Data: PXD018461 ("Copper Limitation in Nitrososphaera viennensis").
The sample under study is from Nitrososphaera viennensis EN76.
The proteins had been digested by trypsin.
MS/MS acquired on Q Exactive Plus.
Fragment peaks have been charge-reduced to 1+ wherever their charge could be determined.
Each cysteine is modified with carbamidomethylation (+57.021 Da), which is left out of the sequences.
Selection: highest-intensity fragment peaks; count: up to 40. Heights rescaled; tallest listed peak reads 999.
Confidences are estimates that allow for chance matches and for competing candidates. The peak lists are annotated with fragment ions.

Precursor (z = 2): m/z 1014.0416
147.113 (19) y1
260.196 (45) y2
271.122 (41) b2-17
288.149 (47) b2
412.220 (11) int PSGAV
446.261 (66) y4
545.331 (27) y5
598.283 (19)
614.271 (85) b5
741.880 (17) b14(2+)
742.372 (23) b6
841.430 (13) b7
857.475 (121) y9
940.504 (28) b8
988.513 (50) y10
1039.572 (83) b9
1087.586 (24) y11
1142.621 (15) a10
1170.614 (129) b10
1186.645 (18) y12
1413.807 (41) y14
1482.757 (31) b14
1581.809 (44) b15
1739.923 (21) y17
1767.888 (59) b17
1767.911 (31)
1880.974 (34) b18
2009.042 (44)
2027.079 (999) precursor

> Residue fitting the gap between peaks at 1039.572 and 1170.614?
The observed gap, 131.042, agrees with the residue mass of methionine (M), 131.040.

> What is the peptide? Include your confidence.
MRPNDKVVVMPSGAVGEIK
Assignment confidence: 0.99

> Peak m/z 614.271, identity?
What appears at m/z 614.271 is b5, namely the first 5 residues (MRPND), charge 1+.

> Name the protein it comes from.
Elongation factor 1-alpha (ef1a, A0A060HQ54), residues 260 to 278.